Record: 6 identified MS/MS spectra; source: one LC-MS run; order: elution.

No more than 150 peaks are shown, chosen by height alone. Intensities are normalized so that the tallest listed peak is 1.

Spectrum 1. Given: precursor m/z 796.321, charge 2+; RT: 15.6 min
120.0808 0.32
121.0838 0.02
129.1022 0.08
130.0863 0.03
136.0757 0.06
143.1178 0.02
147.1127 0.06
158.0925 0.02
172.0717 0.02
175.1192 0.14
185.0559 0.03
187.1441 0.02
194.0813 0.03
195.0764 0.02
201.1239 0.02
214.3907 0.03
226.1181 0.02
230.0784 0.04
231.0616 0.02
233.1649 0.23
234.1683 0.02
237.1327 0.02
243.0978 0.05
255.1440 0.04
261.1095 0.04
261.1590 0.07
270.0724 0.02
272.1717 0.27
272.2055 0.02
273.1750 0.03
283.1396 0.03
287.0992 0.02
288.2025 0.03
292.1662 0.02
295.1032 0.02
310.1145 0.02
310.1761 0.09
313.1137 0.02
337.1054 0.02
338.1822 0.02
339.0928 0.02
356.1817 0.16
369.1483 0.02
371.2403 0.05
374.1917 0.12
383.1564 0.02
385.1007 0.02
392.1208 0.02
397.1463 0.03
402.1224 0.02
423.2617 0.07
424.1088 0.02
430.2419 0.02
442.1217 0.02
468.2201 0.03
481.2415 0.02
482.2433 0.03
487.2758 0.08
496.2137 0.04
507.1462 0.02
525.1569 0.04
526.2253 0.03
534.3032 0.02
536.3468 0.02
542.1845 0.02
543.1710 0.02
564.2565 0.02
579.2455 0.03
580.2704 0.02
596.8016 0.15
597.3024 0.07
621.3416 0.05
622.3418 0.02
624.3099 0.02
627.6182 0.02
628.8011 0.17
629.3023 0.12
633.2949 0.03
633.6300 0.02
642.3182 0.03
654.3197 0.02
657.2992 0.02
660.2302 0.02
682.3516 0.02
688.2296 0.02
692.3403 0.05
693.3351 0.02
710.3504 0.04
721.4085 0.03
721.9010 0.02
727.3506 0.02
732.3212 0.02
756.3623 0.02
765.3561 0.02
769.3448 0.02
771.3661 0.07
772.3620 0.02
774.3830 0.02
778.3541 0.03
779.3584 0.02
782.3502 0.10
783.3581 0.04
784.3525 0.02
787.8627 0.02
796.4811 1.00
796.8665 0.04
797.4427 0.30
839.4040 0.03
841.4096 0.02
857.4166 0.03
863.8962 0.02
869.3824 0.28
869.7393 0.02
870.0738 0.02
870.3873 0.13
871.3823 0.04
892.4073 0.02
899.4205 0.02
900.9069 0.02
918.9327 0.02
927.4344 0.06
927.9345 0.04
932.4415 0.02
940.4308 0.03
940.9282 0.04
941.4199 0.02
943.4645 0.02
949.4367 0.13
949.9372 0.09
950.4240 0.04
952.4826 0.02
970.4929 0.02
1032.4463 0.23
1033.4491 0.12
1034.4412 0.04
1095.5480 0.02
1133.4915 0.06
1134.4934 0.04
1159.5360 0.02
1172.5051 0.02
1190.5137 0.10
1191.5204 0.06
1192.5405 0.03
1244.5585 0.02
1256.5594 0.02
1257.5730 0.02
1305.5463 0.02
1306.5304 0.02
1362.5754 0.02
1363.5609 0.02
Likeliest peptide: DNGN[+0.9840]GTYSC[+58.0055]SYVPR - 85%
Source protein: Filamin-A (Flna, Q8BTM8); Residues: 725-738; Taxon: Mus musculus
Peak annotations: 136.0757 [imm. Y] | 158.0925 [y1-NH3] | 175.1192 [y1] | 230.0784 [b2] | 255.1440 [y2-NH3] | 270.0724 [b3-NH3] | 272.1717 [y2] | 273.1750 [y2 iso1] | 287.0992 [b3] | 371.2403 [y3] | 385.1007 [b4-NH3] | 402.1224 [b4] | 442.1217 [b5-NH3] | 534.3032 [y4] | 542.1845 [b6-H2O] | 543.1710 [b6-NH3] | 621.3416 [y5] | 622.3418 [y5 iso1] | 782.3502 [y6] | 783.3581 [y6 iso1] | 869.3824 [y7] | 870.3873 [y7 iso1] | 1032.4463 [y8] | 1033.4491 [y8 iso1] | 1133.4915 [y9] | 1134.4934 [y9 iso1] | 1172.5051 [y10-H2O] | 1190.5137 [y10] | 1191.5204 [y10 iso1] | 1305.5463 [y11] | 1362.5754 [y12]

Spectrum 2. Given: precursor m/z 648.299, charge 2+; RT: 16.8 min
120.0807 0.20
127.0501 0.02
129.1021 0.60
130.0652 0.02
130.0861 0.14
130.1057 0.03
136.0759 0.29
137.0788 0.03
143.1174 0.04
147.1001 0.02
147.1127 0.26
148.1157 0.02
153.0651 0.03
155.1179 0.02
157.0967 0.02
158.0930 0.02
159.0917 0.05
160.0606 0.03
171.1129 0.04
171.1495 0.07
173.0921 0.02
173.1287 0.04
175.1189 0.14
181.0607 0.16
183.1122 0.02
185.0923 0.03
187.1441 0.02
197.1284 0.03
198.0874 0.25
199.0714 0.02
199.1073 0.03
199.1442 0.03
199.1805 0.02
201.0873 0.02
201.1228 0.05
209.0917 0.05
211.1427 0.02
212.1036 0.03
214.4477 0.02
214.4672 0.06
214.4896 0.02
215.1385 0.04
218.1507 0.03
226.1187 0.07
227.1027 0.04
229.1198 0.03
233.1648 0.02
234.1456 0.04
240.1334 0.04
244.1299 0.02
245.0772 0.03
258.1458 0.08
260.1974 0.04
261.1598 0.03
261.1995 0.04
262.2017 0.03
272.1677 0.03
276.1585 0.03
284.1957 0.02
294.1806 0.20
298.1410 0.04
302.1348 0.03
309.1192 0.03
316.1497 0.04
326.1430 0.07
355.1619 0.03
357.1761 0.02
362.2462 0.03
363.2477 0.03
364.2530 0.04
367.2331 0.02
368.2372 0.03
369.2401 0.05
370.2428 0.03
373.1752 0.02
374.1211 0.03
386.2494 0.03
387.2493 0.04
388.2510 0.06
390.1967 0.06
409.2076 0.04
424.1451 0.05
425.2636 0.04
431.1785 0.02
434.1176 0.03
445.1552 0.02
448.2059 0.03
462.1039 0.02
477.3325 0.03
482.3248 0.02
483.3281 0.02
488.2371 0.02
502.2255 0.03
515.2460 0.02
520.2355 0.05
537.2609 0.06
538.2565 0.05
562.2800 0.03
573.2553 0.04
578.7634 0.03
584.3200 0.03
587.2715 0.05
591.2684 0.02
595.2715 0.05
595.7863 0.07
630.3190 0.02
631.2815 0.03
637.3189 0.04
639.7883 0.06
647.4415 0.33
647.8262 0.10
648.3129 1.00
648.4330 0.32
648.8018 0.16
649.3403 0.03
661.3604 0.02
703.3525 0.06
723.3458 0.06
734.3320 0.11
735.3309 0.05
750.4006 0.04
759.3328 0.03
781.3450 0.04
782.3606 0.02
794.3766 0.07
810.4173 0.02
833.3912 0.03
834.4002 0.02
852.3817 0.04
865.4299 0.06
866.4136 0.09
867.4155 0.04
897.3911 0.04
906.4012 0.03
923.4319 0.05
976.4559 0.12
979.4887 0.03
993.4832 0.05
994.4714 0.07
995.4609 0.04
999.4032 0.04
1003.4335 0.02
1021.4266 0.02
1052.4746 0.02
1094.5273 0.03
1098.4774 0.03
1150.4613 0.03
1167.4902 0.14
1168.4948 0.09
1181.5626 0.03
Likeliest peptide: KDAEEWFNQ(deam)K - 98%
Calculated mass: 1294.5830 Da; Source protein: Keratin, type I cytoskeletal 10 (Krt10, P02535); Residues: 332-341; Taxon: Mus musculus; Order not fixed by the main ion series: A3-E4
Peak annotations: 120.0807 [imm. F] | 129.1021 [y1-H2O] | 130.0861 [y1-NH3] | 130.1057 [y1-H2O iso1] | 147.1127 [y1] | 148.1157 [y1 iso1] | 159.0917 [imm. W] | 226.1187 [b2-H2O] | 227.1027 [b2-NH3] | 244.1299 [b2] | 258.1458 [y2-H2O] | 276.1585 [y2] | 298.1410 [b3-NH3] | 373.1752 [y3-NH3] | 390.1967 [y3] | 445.1552 [int. DAEE] | 520.2355 [y4-NH3] | 537.2609 [y4] | 573.2553 [b5] | 639.7883 [parent-NH3^2] | 723.3458 [y5] | 759.3328 [b6] | 852.3817 [y6] | 906.4012 [b7] | 1003.4335 [b8-NH3] | 1052.4746 [y8] | 1150.4613 [y9-NH3] | 1167.4902 [y9] | 1168.4948 [y9 iso1]

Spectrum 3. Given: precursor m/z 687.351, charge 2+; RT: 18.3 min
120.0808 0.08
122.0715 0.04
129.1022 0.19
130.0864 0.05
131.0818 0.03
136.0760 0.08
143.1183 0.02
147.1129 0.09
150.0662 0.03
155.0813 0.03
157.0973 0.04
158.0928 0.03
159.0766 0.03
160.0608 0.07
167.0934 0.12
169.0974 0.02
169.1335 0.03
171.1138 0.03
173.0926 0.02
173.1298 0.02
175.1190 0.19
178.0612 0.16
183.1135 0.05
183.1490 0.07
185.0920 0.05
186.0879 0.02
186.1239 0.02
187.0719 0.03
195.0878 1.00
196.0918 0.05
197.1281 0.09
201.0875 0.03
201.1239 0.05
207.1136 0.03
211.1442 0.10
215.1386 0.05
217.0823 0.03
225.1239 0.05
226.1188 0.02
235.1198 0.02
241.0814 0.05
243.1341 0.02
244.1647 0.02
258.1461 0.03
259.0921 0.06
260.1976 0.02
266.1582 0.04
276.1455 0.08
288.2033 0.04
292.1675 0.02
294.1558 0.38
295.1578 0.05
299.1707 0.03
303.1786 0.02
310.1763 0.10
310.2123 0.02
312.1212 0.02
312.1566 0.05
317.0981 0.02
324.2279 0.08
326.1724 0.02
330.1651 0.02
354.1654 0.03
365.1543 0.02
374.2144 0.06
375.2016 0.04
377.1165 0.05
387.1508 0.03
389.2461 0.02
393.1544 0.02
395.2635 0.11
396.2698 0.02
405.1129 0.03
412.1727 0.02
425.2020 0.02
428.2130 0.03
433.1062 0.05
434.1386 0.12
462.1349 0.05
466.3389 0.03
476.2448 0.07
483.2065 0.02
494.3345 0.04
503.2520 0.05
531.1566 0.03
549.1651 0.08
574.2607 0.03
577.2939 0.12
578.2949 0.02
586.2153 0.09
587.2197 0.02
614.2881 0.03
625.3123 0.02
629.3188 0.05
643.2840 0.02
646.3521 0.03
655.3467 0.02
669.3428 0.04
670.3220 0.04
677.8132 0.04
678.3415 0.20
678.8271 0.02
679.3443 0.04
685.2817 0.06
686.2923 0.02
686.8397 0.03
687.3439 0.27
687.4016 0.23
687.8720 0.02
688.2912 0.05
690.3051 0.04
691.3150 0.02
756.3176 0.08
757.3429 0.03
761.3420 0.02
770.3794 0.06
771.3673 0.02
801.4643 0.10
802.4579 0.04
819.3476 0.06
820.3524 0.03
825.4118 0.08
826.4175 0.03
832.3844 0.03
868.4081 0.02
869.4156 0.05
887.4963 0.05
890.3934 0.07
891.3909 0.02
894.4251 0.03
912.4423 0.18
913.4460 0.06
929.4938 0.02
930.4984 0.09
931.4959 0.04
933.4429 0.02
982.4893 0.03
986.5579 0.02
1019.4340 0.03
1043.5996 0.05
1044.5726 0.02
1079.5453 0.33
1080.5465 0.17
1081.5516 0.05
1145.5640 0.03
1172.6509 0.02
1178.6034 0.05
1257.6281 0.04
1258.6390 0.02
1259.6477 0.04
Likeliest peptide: GHVPLIAVC[+58.0055]DYK as its M+1 isotope - 90%
Source protein: Plectin (Plec, Q9QXS1); Residues: 950-961; Taxon: Mus musculus
Peak annotations: 129.1022 [y1-H2O] | 130.0864 [y1-NH3] | 136.0760 [imm. Y] | 143.1183 [int. AV-CO] | 147.1129 [y1] | 167.0934 [a2] | 169.1335 [int. VP-CO] | 171.1138 [int. AV] | 183.1490 [int. PL-CO] | 195.0878 [b2] | 196.0918 [b2 iso1] | 197.1281 [int. VP] | 211.1442 [int. PL] | 266.1582 [a3] | 276.1455 [b3-H2O] | 292.1675 [y2-H2O] | 294.1558 [b3] | 295.1578 [b3 iso1] | 310.1763 [y2] | 310.2123 [int. VPL] | 324.2279 [int. PLI] | 395.2635 [int. PLIA] | 396.2698 [int. PLIA iso1] | 425.2020 [y3] | 494.3345 [int. PLIAV] | 586.2153 [y4] | 587.2197 [y4 iso1] | 655.3467 [int. PLIAVC[+58.0055]] | 678.3415 [parent-NH3^2] | 685.2817 [y5] | 756.3176 [y6] | 869.4156 [y7] | 982.4893 [y8] | 1079.5453 [y9] | 1080.5465 [y9 iso1] | 1081.5516 [y9 iso2] | 1178.6034 [y10]

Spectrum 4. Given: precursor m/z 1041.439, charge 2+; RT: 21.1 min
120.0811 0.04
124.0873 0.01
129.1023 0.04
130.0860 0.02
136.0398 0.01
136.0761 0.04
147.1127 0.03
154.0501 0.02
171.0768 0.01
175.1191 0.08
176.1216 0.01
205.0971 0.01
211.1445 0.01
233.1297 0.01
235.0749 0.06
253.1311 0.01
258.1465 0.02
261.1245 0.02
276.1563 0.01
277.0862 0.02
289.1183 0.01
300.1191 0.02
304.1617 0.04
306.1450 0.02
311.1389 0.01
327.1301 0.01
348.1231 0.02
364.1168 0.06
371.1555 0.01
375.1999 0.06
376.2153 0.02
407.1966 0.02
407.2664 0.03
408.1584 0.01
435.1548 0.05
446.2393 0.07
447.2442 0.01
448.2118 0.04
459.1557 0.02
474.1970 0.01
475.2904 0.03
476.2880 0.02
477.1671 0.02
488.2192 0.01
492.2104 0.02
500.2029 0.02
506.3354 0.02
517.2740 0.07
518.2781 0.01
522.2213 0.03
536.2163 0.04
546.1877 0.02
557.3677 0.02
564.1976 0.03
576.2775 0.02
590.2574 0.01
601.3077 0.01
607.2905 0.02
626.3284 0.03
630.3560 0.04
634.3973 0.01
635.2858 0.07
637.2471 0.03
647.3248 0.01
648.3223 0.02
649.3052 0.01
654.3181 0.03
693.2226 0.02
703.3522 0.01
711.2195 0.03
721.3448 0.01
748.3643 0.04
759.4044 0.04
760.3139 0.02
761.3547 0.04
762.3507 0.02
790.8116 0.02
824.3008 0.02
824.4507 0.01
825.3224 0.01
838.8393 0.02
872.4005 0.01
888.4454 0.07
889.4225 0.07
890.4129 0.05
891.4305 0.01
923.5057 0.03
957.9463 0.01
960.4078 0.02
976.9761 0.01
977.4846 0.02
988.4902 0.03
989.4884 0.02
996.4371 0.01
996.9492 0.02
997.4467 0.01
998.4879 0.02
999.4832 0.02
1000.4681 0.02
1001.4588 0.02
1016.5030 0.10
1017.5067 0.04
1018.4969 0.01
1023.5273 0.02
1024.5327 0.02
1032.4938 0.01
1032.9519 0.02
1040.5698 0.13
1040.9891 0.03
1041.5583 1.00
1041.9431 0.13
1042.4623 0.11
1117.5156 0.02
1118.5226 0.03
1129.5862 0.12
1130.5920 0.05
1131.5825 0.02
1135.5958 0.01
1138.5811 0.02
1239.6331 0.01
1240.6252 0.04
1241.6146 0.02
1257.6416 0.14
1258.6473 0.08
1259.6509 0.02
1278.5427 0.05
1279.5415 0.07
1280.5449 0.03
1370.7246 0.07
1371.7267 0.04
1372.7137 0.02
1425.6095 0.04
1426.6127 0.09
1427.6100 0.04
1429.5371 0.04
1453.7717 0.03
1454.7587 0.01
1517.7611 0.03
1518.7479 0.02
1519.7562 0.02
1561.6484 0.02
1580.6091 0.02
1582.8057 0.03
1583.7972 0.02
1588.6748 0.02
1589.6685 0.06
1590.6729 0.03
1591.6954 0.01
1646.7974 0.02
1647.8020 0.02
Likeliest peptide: ADTGFYFC[+58.0055]EVQNAQGSER as its M+2 isotope - 90%
Source protein: Sialoadhesin (Siglec1, Q62230); Residues: 384-401; Taxon: Mus musculus
Peak annotations: 120.0811 [imm. F] | 136.0761 [imm. Y] | 175.1191 [y1] | 176.1216 [y1 iso1] | 304.1617 [y2] | 327.1301 [b4-H2O] | 448.2118 [y4] | 474.1970 [b5-H2O] | 492.2104 [b5] | 576.2775 [y5] | 761.3547 [y7] | 889.4225 [y8] | 988.4902 [y9] | 989.4884 [y9 iso1] | 1117.5156 [y10] | 1118.5226 [y10 iso1] | 1278.5427 [y11] | 1279.5415 [y11 iso1] | 1280.5449 [y11 iso2] | 1425.6095 [y12] | 1426.6127 [y12 iso1] | 1427.6100 [y12 iso2] | 1588.6748 [y13] | 1589.6685 [y13 iso1] | 1590.6729 [y13 iso2]

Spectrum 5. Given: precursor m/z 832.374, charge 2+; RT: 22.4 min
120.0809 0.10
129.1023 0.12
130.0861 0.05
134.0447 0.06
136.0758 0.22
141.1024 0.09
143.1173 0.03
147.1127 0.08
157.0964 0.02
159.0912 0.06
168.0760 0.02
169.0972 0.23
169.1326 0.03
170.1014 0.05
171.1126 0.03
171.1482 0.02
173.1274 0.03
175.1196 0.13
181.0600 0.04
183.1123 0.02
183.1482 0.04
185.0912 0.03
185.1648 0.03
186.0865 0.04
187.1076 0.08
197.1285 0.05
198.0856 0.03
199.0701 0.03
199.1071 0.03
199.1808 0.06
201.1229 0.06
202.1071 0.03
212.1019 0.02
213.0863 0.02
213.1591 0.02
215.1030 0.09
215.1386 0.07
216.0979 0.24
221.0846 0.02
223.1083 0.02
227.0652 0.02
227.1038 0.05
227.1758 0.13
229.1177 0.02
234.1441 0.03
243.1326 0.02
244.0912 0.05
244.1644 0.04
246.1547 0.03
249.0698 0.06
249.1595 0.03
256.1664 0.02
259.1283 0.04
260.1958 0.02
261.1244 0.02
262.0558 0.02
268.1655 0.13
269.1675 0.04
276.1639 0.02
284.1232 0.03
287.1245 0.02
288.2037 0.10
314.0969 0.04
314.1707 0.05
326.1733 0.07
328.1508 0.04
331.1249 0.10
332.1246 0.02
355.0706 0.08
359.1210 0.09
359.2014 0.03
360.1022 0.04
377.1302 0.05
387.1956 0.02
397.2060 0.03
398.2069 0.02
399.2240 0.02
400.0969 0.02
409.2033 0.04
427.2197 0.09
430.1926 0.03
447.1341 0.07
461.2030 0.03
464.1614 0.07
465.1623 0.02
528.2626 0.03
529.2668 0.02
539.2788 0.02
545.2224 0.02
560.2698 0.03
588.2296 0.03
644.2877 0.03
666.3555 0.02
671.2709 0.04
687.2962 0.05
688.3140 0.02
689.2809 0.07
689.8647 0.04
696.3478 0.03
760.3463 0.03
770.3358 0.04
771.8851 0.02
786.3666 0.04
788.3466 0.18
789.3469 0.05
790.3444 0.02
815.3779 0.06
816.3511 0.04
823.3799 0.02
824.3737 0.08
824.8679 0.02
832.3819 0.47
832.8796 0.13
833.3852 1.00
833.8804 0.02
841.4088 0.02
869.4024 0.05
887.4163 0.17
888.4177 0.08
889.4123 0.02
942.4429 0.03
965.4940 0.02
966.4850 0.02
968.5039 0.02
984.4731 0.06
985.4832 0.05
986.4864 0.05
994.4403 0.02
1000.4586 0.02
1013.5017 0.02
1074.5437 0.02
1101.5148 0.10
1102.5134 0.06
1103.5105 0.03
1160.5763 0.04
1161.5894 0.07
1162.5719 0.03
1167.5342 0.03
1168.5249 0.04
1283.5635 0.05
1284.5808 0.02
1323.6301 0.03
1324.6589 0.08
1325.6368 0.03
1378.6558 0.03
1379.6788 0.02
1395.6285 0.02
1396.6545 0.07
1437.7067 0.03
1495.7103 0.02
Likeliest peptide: TPEVTC[+58.0055]VVVDVSQDD - 90%
Peak annotations: 134.0447 [y1] | 171.1126 [a2] | 199.1071 [b2] | 249.0698 [y2] | 314.1707 [int. VVD] | 326.1733 [int. PEV] | 328.1508 [b3] | 331.1249 [int. SQD] | 359.1210 [y3-H2O] | 360.1022 [y3-NH3] | 377.1302 [y3] | 399.2240 [a4] | 409.2033 [b4-H2O] | 427.2197 [b4] | 430.1926 [int. DVSQ] | 447.1341 [y4-NH3] | 461.2030 [int. VTC[+58.0055]V] | 464.1614 [y4] | 465.1623 [y4 iso1] | 528.2626 [b5] | 529.2668 [b5 iso1] | 545.2224 [y5-H2O] | 588.2296 [int. PEVTC[+58.0055]] | 671.2709 [b6-H2O] | 687.2962 [int. PEVTC[+58.0055]V] | 689.2809 [b6] | 770.3358 [b7-H2O] | 788.3466 [b7] | 789.3469 [b7 iso1] | 790.3444 [b7 iso2] | 869.4024 [b8-H2O] | 887.4163 [b8] | 888.4177 [b8 iso1] | 986.4864 [b9] | 1101.5148 [b10] | 1102.5134 [b10 iso1] | 1103.5105 [b10 iso2]

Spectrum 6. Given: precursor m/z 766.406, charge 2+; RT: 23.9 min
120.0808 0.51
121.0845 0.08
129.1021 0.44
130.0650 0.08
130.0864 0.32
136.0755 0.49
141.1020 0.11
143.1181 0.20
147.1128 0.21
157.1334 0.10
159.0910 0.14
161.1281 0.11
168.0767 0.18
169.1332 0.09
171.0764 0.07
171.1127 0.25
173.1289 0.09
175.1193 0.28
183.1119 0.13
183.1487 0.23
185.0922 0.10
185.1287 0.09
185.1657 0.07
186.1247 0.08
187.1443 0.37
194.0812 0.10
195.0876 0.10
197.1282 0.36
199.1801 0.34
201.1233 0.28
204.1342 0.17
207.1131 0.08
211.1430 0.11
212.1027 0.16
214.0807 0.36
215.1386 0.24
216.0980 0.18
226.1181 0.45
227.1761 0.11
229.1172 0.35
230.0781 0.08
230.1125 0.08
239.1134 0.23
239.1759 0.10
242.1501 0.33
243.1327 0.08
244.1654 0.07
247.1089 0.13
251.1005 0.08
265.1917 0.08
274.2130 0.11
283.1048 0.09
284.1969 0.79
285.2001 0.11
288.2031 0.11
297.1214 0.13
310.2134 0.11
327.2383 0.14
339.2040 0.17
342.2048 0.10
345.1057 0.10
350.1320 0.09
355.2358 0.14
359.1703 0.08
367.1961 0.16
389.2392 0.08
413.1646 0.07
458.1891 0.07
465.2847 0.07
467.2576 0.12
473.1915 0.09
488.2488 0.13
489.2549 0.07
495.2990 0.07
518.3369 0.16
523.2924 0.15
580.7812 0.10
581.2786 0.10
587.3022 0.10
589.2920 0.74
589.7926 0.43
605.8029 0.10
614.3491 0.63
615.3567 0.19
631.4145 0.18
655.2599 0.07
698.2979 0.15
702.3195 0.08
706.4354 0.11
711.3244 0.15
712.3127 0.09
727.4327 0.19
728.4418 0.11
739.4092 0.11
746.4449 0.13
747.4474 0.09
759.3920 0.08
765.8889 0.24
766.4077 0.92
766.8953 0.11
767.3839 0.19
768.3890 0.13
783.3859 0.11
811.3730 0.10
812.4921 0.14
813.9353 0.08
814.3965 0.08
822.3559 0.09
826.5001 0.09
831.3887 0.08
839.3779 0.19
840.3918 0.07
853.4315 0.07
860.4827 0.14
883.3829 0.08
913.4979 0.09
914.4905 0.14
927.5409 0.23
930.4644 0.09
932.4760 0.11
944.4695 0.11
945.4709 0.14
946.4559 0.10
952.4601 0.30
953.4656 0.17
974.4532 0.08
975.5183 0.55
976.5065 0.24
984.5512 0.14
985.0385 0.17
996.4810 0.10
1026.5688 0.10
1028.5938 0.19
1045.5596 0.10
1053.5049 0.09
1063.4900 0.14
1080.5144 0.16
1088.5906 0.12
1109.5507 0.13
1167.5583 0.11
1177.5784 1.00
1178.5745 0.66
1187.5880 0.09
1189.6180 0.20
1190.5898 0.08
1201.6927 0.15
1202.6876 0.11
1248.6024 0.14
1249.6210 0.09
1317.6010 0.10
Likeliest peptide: LDLC[+58.0055]TTVLPQIEK as its M+1 isotope - 90%
Source protein: Katanin p80 WD40 repeat-containing subunit B1 (Katnb1, Q8BG40); Residues: 556-568; Taxon: Mus musculus
Peak annotations: 129.1021 [y1-H2O] | 130.0864 [y1-NH3] | 147.1128 [y1] | 201.1233 [a2] | 229.1172 [b2] | 342.2048 [b3] | 389.2392 [y3] | 614.3491 [y5] | 615.3567 [y5 iso1] | 727.4327 [y6] | 728.4418 [y6 iso1] | 826.5001 [y7] | 927.5409 [y8] | 1028.5938 [y9] | 1189.6180 [y10]

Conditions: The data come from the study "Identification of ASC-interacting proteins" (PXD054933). Origin (species): Mus musculus. Conditions of this sample: material: bone marrow-derived macrophages; genotype: wild type; treatment: LPS plus ATP; dose: LPS 500 ng/mL, ATP 5 mM; extract: anti-ASC immunoprecipitation. The peptides result from digestion with trypsin. Acquisition: HCD on Q Exactive HF.